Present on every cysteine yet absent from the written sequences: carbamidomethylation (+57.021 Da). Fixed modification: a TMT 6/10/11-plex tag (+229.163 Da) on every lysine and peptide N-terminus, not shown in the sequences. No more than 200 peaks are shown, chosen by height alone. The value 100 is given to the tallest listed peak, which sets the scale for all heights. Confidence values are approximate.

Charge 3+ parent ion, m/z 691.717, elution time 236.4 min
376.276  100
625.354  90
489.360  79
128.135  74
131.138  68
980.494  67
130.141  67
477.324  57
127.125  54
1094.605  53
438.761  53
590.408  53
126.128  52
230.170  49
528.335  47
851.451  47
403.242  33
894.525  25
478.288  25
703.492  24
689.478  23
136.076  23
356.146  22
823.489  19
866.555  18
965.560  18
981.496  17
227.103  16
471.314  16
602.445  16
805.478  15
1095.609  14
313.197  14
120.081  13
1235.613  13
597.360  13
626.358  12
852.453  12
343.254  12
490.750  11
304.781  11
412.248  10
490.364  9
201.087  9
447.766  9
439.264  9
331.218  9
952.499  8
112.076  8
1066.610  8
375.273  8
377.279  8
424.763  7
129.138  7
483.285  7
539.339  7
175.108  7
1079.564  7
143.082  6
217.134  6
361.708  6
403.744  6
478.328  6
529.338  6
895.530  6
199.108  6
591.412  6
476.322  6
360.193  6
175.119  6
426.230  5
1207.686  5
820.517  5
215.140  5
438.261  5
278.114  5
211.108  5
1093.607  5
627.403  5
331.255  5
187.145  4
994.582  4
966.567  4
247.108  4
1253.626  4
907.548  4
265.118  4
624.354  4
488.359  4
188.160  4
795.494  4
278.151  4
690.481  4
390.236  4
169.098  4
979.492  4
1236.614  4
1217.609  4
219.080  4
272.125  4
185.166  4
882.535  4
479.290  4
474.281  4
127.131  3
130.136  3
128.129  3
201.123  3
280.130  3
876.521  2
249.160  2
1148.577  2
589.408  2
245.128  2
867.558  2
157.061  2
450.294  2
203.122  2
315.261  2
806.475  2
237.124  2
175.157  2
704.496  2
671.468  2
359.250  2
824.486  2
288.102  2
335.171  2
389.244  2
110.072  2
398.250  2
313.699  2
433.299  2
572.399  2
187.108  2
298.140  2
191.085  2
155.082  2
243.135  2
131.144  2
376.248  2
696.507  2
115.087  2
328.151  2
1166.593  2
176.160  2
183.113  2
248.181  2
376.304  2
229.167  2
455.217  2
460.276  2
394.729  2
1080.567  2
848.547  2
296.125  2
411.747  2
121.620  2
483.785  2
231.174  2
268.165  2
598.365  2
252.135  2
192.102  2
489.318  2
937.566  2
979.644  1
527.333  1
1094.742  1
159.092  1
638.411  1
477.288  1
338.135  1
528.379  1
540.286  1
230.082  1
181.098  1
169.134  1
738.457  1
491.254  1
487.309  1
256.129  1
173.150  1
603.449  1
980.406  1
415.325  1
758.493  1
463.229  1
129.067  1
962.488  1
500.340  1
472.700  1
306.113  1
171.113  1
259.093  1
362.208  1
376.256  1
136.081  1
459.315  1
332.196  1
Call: TFFPEEVSSMVLTK
Confidence: 99%
Modified residues: only the fixed ones
Molecular formula: C90[13C]8H155N17[15N]2O27S
Backbone bonds with an ion: 12 of 13
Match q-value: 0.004
Peak assignments:
m/z 120.081: immonium F
m/z 126.128: reporter ion
m/z 127.125: reporter ion
m/z 127.131: reporter ion
m/z 128.129: reporter ion
m/z 128.135: reporter ion
m/z 129.138: reporter ion
m/z 130.136: reporter ion
m/z 130.141: reporter ion
m/z 131.138: reporter ion
m/z 131.144: reporter ion
m/z 230.170: cleaved tag
m/z 231.174: cleaved tag isotope
m/z 288.102: int(SSM-H2O)
m/z 306.113: int(SSM)
m/z 331.218: b1
m/z 338.135: int(PEE-H2O)
m/z 356.146: int(PEE)
m/z 359.250: y1-NH3
m/z 376.276: y1
m/z 377.279: y1 isotope
m/z 450.294: a2
m/z 455.217: int(PEEV)
m/z 459.315: y2-H2O
m/z 460.276: b2-H2O
m/z 477.324: y2
m/z 478.288: b2
m/z 478.328: y2 isotope
m/z 479.290: b2 isotope
m/z 572.399: y3-H2O
m/z 590.408: y3
m/z 591.412: y3 isotope
m/z 597.360: a3
m/z 598.365: a3 isotope
m/z 625.354: b3
m/z 626.358: b3 isotope
m/z 671.468: y4-H2O
m/z 689.478: y4
m/z 690.481: y4 isotope
m/z 820.517: y5
m/z 851.451: b5
m/z 852.453: b5 isotope
m/z 907.548: y6
m/z 952.499: a6
m/z 962.488: b6-H2O
m/z 980.494: b6
m/z 981.496: b6 isotope
m/z 994.582: y7
m/z 1079.564: b7
m/z 1080.567: b7 isotope
m/z 1148.577: b8-H2O
m/z 1166.593: b8
m/z 1235.613: b9-H2O
m/z 1236.614: b9-H2O isotope
m/z 1253.626: b9

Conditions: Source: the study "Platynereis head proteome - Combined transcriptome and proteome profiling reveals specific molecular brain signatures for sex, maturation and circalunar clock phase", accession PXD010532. Source species: Platynereis dumerilii. The study profiles head proteomes of the marine annelid Platynereis dumerilii across sex, sexual maturation stage (immature, premature, mature) and circalunar phase (new moon versus free-running full moon), alongside transcriptomes from the same samples. A second TMT set compared immature animals at new moon and free-running full moon to confirm the strong lunar regulation of proteins. Proteolysis was carried out with trypsin. Data were collected with HCD fragmentation on Q Exactive.